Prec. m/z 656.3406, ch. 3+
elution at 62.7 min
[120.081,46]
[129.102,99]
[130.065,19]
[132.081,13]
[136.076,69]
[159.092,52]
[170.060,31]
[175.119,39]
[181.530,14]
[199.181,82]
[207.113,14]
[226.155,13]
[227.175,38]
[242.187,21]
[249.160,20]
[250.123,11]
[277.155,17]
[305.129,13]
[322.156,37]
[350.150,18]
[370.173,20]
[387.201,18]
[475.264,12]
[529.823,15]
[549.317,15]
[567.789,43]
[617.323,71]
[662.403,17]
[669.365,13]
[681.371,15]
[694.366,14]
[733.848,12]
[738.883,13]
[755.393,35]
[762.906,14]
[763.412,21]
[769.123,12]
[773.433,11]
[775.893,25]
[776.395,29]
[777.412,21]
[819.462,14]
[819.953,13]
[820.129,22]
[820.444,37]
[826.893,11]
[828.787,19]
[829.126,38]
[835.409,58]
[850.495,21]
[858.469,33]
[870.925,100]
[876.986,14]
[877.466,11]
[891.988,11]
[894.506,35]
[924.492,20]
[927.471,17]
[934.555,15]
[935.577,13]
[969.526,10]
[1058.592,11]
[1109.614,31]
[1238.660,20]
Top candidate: LLAC[Carbamidomethyl]GDVEGKFDILFNR [almost certain]
Mods: carbamidomethylation on C4
Formula: C88H139N23O26S
Monoisotopic mass: 1965.9982 Da
Share of listed intensity explained: 32%
Backbone bonds with an ion: 11 of 16
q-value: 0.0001
From protein: CWF19-like protein 1 (CWF19L1, Q69YN2)
Residues: 8-24
Order taken from the database: G5-D6, G9-K10, F11-D12, L14-N16
Fragment matches: 120.081 (imm(F)), 175.119 (y_1), 199.181 (a_2), 227.175 (b_2), 549.317 (y_4), 662.403 (y_5), 669.365 (y_11^2), 755.393 (y_13^2), 826.893 (y_14-17^2), 835.409 (y_14^2), 870.925 (y_15^2), 924.492 (y_7), 927.471 (y_16^2), 1109.614 (y_9), 1238.660 (y_10)

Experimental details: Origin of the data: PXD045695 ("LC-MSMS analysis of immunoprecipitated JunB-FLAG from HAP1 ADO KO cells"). The material is from Homo sapiens. Experimental condition: strain: HAP1; material: cells; genotype: ADO knockout, transfected with JUNB-FLAG plasmid; health: chronic myelogenous leukemia derived cell line; treatment: non-targeting control siRNA; dose: 25 nM siRNA; medium: IMDM; extract: JUNB-FLAG immunoprecipitation (Flag-Trap), Arg-C digest. Acquired on Orbitrap Eclipse with HCD.